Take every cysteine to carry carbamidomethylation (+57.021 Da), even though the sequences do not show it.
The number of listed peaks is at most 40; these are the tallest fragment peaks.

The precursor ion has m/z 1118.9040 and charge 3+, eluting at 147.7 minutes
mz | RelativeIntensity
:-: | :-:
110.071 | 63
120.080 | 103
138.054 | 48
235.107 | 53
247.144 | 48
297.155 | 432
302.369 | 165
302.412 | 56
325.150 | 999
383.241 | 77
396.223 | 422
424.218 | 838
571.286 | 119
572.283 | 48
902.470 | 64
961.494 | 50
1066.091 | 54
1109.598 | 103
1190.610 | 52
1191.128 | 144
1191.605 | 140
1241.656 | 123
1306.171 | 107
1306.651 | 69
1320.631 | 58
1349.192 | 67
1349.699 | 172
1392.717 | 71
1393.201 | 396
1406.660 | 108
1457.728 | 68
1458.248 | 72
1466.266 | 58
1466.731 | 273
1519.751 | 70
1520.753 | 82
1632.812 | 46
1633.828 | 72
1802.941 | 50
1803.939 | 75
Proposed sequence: (pyro)-QNVVFSSETYSTLIGLLLSKDDFTQAMHVK (90%)
Modified residues: cyclisation to pyroglutamate on the N-terminus
Bond coverage: 11 of 29
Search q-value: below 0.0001
Protein match: Leucine-rich PPR motif-containing protein, mitochondrial (Lrpprc, Q6PB66)
Protein positions: 1060-1089
Species: Mus musculus
Measured neutral mass: 3353.690 Da
Order not fixed by the main ion series: Q1-V3, S7-T9, Y10-I14, G15-L16, S19-D22, F23-M27, H28-K30
Labelled peaks: 325.150 is b3, 424.218 is b4, 297.155 is a3, 396.223 is a4, 1349.699 is y24^2 isotope, 1191.128 is y21^2 isotope, 571.286 is b5, 1406.660 is y12, 120.080 is imm. F, 1520.753 is y13 isotope, 383.241 is y3, 1803.939 is y16 isotope, 1458.248 is y26-17^2 isotope, 1633.828 is y14 isotope, 1392.717 is y25^2, 1519.751 is y13, 1457.728 is y26-17^2, 1349.192 is y24^2, 110.071 is imm. H, 1466.266 is y26^2, 235.107 is int. FS, 1190.610 is y21^2, 1802.941 is y16, 961.494 is y8, 572.283 is b5 isotope, 247.144 is int. VF, 1632.812 is y14

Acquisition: Organisms in this study: Mus musculus and Rattus norvegicus. Conditions of this sample: material: brain membrane fraction; treatment: none (input membranes); method: Q Exactive HF-X, HCD top25. Digestion: trypsin. Fragment ions were generated by HCD.